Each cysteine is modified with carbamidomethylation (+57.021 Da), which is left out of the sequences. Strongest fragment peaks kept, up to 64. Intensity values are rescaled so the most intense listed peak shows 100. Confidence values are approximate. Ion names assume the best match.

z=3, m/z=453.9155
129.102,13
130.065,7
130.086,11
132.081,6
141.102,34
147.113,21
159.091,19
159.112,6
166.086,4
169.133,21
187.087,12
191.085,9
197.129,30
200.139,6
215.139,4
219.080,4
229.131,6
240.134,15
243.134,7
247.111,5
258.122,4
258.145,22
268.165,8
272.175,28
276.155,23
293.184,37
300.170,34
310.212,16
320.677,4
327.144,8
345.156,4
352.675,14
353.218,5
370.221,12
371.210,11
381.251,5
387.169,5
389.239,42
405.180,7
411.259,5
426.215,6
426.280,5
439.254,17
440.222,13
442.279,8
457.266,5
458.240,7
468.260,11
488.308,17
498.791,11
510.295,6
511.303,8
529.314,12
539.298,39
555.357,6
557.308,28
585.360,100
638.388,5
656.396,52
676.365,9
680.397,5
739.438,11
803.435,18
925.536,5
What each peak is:
147.113 y1 +K
276.155 y2 +E
389.239 y3 +L
488.308 y4 +V
585.360 y5 +P
293.184 y5²⁺
656.396 y6 +A
803.435 y7 +M(ox)
300.170 b2 +LW
371.210 b3 +A
458.240 b4 +S
557.308 b5 +V
129.102 y1-H2O
130.086 y1-NH3
258.145 y2-H2O
638.388 y6-H2O
739.438 y7-CH4SO
925.536 y9-CH4SO
539.298 b5-H2O
272.175 a2
529.314 a5
169.133 internal PV-CO
191.085 internal M(ox)A-CO
197.129 internal PV
215.139 internal LE-CO
219.080 internal M(ox)A
243.134 internal LE
247.111 internal VM(ox)
258.122 internal WA
268.165 internal APV
310.212 internal PVL
327.144 internal WAS-H2O
345.156 internal WAS
381.251 internal APVL
405.180 internal ASVM(ox)
439.254 internal PVLE
159.091 immonium W
Leading candidate: LWASVM(ox)APVLEK
Assignment confidence: secure, 99%
Formula: C63H102N14O17S; Monoisotopic mass: 1358.7268 Da; Error: -1.6 ppm; Neutral mass: 1358.725 Da

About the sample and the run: Species sampled: Homo sapiens. The digestion used trypsin. Fragmentation by HCD.